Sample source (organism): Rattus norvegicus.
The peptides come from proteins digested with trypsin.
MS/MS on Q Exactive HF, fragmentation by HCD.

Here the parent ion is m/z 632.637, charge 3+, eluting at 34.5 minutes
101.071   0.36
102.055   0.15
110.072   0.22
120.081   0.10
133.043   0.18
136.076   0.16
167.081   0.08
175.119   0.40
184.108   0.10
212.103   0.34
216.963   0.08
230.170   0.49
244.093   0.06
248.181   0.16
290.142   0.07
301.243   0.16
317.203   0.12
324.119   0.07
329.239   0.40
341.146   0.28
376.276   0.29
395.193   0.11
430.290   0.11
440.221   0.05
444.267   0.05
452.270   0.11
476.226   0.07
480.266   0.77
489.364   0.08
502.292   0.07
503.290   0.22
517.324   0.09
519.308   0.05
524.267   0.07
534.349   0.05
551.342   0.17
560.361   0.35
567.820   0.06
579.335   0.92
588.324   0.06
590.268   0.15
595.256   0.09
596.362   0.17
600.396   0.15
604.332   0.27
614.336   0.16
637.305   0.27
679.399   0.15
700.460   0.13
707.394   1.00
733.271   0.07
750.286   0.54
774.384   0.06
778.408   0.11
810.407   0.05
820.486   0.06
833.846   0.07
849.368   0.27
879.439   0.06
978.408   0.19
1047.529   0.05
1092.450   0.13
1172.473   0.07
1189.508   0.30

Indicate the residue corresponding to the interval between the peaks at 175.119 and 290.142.
The residue matching the gap of 115.023 is aspartate (D), residue mass 115.027.

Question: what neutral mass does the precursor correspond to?
(m/z − 1.00728) × 3 = 1894.889 Da.

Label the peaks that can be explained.
707.394 b4; 579.335 b3; 480.266 b2; 230.170 whole tag; 175.119 y1; 101.071 Imm-Q; 212.103 int(PN); 1189.508 y9; 341.146 int(PNE); 849.368 y6; 978.408 y7; 133.043 Imm-C(cam); 551.342 a3; 136.076 Imm-Y; 679.399 a4; 102.055 Imm-E; 590.268 y4; 1092.450 y8; 317.203 b1; 452.270 a2; 184.108 int(PN-28); 595.256 y9^2+; 476.226 y3; 1172.473 y9-17; 733.271 y5-17; 290.142 y2; 244.093 int(NE); 1047.529 b7

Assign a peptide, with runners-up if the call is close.
[+229.1629]-SYVQPNEVC[+57.0215]NWDR
Est. probability: 99%
Not ruled out: none in contention